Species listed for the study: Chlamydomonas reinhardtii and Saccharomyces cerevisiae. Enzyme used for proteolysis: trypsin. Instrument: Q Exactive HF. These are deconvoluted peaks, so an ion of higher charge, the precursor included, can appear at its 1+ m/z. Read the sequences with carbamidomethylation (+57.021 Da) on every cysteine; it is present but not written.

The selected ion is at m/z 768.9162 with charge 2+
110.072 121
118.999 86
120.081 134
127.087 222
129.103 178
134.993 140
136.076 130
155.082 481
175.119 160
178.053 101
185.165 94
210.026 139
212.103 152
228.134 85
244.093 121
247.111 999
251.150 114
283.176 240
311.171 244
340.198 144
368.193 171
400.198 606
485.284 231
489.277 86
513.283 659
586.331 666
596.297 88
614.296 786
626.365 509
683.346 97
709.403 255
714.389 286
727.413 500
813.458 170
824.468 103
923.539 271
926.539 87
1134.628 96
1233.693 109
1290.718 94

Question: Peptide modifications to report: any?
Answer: No, nothing to report.

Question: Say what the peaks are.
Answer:
y2 +PM	247.111
y7	614.296
b3 +YVH	400.198
b4 +L	513.283
b5 +I	626.365
b6 +T	727.413
b7 +P	824.468
b8 +V	923.539
b11 +PGG	1134.628
b12 +V	1233.693
b13 +G	1290.718
b6-H2O	709.403
a4	485.284
internal PG-CO	127.087
internal PG	155.082
internal PGG	212.103
internal HL	251.150
internal VPGG	311.171
internal PGGVG	368.193
H immonium	110.072
Y immonium	136.076

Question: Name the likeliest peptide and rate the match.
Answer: YVHLITPVPGGVGPM
Posterior probability: 99%
Other candidates: n/a